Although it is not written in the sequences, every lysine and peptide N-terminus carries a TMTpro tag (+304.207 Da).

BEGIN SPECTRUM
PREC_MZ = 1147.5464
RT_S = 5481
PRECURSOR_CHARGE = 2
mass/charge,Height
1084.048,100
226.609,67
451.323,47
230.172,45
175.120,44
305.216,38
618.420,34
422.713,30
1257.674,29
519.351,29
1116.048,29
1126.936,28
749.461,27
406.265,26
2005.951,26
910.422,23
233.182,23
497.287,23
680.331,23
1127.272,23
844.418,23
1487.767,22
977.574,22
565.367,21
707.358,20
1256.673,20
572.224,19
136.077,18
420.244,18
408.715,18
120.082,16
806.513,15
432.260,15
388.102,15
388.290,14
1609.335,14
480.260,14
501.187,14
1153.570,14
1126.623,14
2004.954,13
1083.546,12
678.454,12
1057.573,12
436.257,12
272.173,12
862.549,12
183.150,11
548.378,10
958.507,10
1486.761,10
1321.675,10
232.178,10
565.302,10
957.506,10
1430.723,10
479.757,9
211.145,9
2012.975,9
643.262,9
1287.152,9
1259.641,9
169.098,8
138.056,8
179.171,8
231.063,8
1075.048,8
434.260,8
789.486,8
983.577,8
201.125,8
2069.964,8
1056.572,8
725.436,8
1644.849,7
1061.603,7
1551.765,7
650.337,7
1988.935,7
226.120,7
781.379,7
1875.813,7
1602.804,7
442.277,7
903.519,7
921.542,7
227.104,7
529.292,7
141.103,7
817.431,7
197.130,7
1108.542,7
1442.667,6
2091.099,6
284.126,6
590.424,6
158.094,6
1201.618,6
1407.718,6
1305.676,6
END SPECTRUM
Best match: MEDTEPFSAELLSAM[Oxidation]M[Oxidation]R
Probability: 90%
Mods: oxidation on M15 and oxidation on M16 | Molecular formula: C90[13C]7H157N21[15N]2O34S3 | Precursor mass error: +7.9 ppm | Intensity explained: 12% | Backbone bonds with an ion: 6 of 16 | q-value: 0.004 | Neutral mass: 2293.078 Da
Fragment matches: y1 175.120; b1 436.257; b2 565.302; b3 680.331; b4 781.379; b5 910.422; y1-NH3 158.094; immonium F 120.082; whole tag 305.216

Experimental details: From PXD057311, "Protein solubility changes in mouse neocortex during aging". The sample analysed here came from Mus musculus. Neocortex tissue fractions run on short gels, in-gel trypsin digestion, TMT 18-plex labelling, pooling, basic pH reverse phase fractionation, nano C18 LC-MS/MS (90 min gradient) in data-dependent HCD mode on an Orbitrap. The sample: run type: fraction series; material: neocortex; fraction: basic pH fraction 54. Protease: trypsin. Instrument: Orbitrap Exploris 480; fragmentation: HCD.